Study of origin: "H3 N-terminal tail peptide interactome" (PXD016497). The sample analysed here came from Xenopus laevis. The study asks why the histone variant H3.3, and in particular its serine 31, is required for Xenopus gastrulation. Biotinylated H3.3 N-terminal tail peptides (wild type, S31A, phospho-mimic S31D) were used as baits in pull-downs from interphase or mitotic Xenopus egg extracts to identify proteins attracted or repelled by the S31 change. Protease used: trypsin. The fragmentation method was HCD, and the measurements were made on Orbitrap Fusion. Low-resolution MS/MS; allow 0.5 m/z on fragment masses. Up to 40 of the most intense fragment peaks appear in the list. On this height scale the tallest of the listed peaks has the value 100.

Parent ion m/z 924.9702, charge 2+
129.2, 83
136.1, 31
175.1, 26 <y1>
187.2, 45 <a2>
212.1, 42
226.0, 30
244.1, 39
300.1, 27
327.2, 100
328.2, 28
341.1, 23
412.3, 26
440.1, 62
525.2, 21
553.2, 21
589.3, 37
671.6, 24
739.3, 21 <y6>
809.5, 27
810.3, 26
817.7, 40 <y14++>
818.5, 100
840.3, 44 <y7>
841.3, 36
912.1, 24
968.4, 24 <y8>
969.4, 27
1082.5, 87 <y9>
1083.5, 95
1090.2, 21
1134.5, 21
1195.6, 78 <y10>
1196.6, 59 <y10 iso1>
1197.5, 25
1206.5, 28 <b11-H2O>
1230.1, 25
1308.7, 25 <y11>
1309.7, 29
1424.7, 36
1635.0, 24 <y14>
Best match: TIPNDILNQTNTAFMR - very strong, 99%
Mods: none; Chemical formula: C79H129N23O26S; Calculated monoisotopic mass: 1847.9200 Da; Precursor error: +3.2 ppm; Cleavages seen: 8 of 15; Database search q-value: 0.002; From protein: Sulfotransferase (MGC85017, Q5EAW0); Location: 250-265